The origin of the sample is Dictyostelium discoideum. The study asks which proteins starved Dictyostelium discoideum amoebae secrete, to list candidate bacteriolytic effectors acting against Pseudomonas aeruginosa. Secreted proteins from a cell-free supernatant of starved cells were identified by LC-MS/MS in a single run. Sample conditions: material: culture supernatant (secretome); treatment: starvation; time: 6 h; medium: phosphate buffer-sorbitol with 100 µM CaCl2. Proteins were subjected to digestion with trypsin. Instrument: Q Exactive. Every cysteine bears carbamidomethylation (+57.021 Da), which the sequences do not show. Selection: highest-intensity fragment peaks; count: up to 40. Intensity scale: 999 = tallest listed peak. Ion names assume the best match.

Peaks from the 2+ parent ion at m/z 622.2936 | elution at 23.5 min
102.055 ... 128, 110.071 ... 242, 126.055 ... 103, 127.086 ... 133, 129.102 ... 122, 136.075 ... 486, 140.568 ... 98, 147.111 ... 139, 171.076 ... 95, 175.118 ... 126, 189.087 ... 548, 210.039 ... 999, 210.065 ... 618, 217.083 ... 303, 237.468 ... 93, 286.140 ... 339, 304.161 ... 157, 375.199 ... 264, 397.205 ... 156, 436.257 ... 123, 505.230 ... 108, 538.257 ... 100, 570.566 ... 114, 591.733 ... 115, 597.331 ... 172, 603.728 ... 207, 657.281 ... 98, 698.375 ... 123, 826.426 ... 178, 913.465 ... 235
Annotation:
mz,ion
189.087,a2
136.075,Imm-Y
217.083,b2
913.465,y9
826.426,y8
597.331,y5
397.205,y3
147.111,y1
102.055,Imm-E
698.375,y6
129.102,y1-H2O
Putative peptide: SENSGATLSSYK
Certainty: high
Alternatives: none
Monoisotopic mass: 1242.5728 Da | Precursor error: -0.1 ppm | Share of listed intensity explained: 39% | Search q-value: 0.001 | Protein match: Cysteine proteinase 5 (cprE, P54640) | Order taken from the database: S1-E2, G5-A6, L8-S9, S10-Y11